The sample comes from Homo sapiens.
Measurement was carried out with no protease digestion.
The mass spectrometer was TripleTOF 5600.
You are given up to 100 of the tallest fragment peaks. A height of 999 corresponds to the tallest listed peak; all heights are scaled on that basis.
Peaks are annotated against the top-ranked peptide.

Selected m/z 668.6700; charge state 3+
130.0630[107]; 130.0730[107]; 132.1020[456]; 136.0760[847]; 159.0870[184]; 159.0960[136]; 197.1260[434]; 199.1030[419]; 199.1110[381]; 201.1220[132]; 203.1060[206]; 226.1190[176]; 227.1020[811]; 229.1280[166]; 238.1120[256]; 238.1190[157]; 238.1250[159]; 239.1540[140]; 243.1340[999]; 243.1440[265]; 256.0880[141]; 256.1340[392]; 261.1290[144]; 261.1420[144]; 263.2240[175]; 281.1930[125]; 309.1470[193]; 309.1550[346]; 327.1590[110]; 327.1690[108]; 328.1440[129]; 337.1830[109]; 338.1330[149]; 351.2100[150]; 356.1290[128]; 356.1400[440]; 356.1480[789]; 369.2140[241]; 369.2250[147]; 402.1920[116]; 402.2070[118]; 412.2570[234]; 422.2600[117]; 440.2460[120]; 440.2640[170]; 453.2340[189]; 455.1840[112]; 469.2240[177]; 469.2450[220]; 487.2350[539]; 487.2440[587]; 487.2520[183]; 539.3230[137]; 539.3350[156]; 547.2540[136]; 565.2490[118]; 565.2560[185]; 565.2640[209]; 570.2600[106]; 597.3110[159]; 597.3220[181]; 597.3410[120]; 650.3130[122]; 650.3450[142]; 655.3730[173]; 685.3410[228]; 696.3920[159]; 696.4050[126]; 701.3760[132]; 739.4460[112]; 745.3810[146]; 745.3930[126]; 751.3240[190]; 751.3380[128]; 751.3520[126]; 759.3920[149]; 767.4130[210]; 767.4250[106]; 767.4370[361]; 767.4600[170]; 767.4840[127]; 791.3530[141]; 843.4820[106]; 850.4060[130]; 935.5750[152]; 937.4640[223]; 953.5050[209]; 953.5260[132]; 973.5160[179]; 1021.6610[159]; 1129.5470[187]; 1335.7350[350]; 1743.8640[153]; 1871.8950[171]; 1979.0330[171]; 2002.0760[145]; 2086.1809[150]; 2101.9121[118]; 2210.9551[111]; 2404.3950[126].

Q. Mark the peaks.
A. 132.1020 [y1], 136.0760 [Imm-Y], 226.1190 [b3], 238.1190 [int. PGT-H2O], 243.1340 [y2-H2O], 256.1340 [int. PGT], 261.1420 [y2], 309.1550 [b4-H2O], 327.1690 [b4], 338.1330 [int. PEE-H2O], 356.1480 [int. PEE], 369.2140 [int. PGTI], 412.2570 [a5], 440.2460 [b5], 469.2240 [y4-H2O], 487.2440 [y4], 539.3230 [b6], 597.3220 [int. PGTIVE], 650.3130 [y5], 650.3450 [b7-H2O], 739.4460 [a8], 759.3920 [b14 2+], 767.4250 [b8], 953.5050 [b9], 1743.8640 [b16]

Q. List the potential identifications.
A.
1. APGTIVEVWKDSAYPEEL 0.99

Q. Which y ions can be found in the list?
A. y1, y2, y4 and y5.

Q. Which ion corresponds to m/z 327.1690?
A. The peak at m/z 327.1690 belongs to b4, i.e. the first 4 residues (APGT), charge 1+.

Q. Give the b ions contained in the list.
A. b3, b4, b5, b6, b8, b9, b14 and b16.

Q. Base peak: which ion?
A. Ion y2-H2O is the peak at m/z 243.1340: the last 2 residues (EL), charge 1+ after loss of water.